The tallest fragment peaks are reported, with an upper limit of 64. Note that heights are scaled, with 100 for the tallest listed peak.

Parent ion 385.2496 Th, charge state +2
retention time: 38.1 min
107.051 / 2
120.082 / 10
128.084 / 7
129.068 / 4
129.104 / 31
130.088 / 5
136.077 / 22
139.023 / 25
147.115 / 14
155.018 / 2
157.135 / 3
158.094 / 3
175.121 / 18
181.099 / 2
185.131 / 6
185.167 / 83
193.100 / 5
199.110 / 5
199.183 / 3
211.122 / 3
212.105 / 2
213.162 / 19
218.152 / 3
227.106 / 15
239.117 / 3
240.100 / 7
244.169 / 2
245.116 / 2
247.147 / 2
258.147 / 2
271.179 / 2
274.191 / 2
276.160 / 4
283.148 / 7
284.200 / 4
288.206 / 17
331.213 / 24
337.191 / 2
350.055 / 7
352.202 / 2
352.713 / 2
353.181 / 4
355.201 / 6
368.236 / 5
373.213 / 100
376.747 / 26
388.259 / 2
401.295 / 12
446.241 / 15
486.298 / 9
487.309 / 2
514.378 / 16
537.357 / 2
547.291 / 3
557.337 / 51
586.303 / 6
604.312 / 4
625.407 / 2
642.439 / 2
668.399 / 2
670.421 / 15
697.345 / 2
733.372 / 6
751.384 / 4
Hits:
1. VIALPEK (confident)
Mods: none
Monoisotopic mass: 768.4745 Da
Error: +13.1 ppm
Share of listed intensity explained: 55%
Bonds covered: 6 of 6
Order not shown by the fragments: none
Fragment matches: 129.10: y1-H2O; 130.09: y1-NH3; 147.12: y1; 157.14: int(IA-CO); 185.13: int(IA); 185.17: a2; 199.11: int(PE-CO); 213.16: b2; 227.11: int(PE); 258.15: y2-H2O; 276.16: y2; 284.20: b3; 355.20: y3-H2O; 373.21: y3; 486.30: y4; 557.34: y5; 670.42: y6

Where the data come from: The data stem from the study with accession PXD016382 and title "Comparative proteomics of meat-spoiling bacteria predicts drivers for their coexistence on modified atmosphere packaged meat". Experimental condition: material: bacterial cells; medium: meat simulation medium; time: exponential growth phase. Protein cleavage by trypsin. Instrument used: Q Exactive HF-X. Fragmentation used: HCD.